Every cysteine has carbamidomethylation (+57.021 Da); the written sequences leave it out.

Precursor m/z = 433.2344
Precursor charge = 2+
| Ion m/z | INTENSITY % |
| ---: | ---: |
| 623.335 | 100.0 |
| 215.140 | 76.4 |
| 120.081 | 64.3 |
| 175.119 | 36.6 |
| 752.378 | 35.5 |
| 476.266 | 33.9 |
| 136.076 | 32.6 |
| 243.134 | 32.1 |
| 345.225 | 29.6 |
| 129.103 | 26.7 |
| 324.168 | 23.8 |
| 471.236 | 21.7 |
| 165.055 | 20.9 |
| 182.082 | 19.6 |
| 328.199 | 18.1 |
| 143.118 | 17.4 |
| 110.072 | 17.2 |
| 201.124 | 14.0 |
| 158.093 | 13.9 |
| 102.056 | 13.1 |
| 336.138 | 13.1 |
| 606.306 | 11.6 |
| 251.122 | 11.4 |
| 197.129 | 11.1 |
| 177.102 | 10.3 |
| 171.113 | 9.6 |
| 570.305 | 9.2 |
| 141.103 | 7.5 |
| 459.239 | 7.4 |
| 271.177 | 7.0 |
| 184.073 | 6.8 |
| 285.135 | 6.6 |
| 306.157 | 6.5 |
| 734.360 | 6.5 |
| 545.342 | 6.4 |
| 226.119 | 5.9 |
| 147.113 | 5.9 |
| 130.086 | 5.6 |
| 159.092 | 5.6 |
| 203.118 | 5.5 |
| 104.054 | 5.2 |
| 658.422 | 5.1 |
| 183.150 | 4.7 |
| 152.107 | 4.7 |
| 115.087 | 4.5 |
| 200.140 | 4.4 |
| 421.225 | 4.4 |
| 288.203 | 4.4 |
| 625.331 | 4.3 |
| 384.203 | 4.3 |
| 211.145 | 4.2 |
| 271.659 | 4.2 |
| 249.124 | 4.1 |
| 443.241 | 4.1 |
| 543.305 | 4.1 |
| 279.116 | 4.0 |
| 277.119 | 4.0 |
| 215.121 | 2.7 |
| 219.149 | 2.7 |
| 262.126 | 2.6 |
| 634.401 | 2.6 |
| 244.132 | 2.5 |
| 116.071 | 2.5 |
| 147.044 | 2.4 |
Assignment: LEFMGLR
Match confidence: confident
Modifications: none | Molecular formula: C39H64N10O10S | Share of listed intensity explained: 62% | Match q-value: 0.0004 | Source protein: Mannose-1-phosphate guanyltransferase (NCU02414, Q7S4E5) | Organism: Neurospora crassa | Order not shown by the fragments: none
Fragment assignments:
  175.119 y1
  288.203 y2
  345.225 y3
  476.266 y4
  623.335 y5
  752.378 y6
  243.134 b2
  158.093 y1-17
  271.177 y2-17
  328.199 y3-17
  459.239 y4-17
  606.306 y5-17
  734.360 y6-18
  215.140 a2
  143.118 internal GL-28
  171.113 internal GL
  249.124 internal EF-28
  251.122 internal FM-28
  277.119 internal EF
  279.116 internal FM
  336.138 internal FMG
  102.056 imm E
  104.054 imm M
  120.081 imm F

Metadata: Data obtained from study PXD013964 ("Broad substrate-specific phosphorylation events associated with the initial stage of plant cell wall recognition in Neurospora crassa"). In terms of species, the sample is from Neurospora crassa. The sample: strain: FGSC 2489; genotype: wild type; medium: Vogel's salts, pre-grown on 2% sucrose; treatment: cellobiose; dose: 0.5%; time: 2 minute. Digestion: trypsin. Instrument used: Q Exactive.